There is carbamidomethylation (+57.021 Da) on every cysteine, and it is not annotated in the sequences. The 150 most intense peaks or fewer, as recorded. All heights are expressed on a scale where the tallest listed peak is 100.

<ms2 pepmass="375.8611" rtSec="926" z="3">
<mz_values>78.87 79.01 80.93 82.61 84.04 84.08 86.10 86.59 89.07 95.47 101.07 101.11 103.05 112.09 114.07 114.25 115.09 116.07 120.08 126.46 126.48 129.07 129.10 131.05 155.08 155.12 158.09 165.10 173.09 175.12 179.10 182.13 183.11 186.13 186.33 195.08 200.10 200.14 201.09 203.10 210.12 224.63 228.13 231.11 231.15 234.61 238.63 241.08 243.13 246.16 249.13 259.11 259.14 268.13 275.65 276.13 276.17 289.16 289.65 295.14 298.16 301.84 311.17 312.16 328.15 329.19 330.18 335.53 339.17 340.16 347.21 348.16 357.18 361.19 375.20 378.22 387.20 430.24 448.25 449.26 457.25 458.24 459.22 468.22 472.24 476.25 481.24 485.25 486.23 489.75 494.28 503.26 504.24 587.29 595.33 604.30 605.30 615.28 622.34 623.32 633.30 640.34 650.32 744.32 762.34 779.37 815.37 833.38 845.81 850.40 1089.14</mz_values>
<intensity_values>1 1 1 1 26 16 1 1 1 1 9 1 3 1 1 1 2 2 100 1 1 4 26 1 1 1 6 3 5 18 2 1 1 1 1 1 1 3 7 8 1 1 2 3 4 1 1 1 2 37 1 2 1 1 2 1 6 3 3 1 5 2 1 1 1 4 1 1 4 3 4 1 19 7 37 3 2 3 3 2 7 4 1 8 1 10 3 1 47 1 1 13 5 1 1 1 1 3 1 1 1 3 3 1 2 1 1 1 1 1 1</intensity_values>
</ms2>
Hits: {"FKAEFQEAR": 0.99}
PTMs: none | Matched intensity: 62% | Bonds covered: 7 of 8 | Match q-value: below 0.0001 | Source protein: Myosin class II heavy chain (SMACR_05260, A0A8S8ZPH4) | Position in protein: 1529-1537 | Precursor neutral mass: 1124.561 Da
Matched peaks:
175.12	y1
246.16	y2
503.26	y4
650.32	y5
779.37	y6
850.40	y7
489.75	y8++
276.17	b2
347.21	b3
476.25	b4
238.63	b4++
623.32	b5
312.16	b5++
158.09	y1-NH3
179.10	y3-H2O++
485.25	y4-H2O
486.23	y4-NH3
243.13	y4-H2O++
633.30	y5-NH3
762.34	y6-NH3
833.38	y7-NH3
481.24	y8-NH3++
259.14	b2-NH3
330.18	b3-NH3
165.10	b3-H2O++
458.24	b4-H2O
459.22	b4-NH3
448.25	a4
595.33	a5
173.09	int. AE-CO
200.14	int. KA
201.09	int. AE
276.13	int. FQ
348.16	int. AEF
84.04	Imm-E-H2O
84.08	Imm-K-NH3
101.07	Imm-Q
101.11	Imm-K
112.09	Imm-R-NH3
120.08	Imm-F
449.26	a4 M+1

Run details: Organism(s): Sordaria macrospora. The sample: strain: R19027 (wild type); genotype: wild type; genome: PRJNA391581; material: mycelium; time: 7 days; medium: BMM liquid medium; method: trypsin digestion, pH 8. enzyme=trypsin.